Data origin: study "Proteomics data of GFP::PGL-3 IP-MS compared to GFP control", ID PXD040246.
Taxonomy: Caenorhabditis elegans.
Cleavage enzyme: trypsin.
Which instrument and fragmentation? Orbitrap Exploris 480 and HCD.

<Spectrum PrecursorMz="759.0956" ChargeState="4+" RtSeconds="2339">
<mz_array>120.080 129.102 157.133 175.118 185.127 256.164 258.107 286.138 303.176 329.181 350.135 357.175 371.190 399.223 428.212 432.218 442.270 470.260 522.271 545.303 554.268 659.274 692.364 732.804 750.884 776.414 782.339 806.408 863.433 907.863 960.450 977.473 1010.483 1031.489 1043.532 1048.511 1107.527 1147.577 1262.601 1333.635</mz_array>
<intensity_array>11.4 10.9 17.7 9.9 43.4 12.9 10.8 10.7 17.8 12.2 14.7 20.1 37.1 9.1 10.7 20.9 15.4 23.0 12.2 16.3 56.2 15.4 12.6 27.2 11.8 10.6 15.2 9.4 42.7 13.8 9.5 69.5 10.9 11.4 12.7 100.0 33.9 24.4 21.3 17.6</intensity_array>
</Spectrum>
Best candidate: VC[Trioxidation]VFGDQHHLDEAAAGDIPSM[Oxidation]SADDLKK (confidence 0.35)
Observed mass: 3032.353 Da
Peak annotations:
imm F	120.080
y1-H2O+	129.102
b3+	350.135
y10-CH4SO++	522.271
y10++	554.268
y7+	776.414
b22+++	782.339
y9+	1010.483
y10-CH4SO+	1043.532
y10+	1107.527
y25-H2O++	1333.635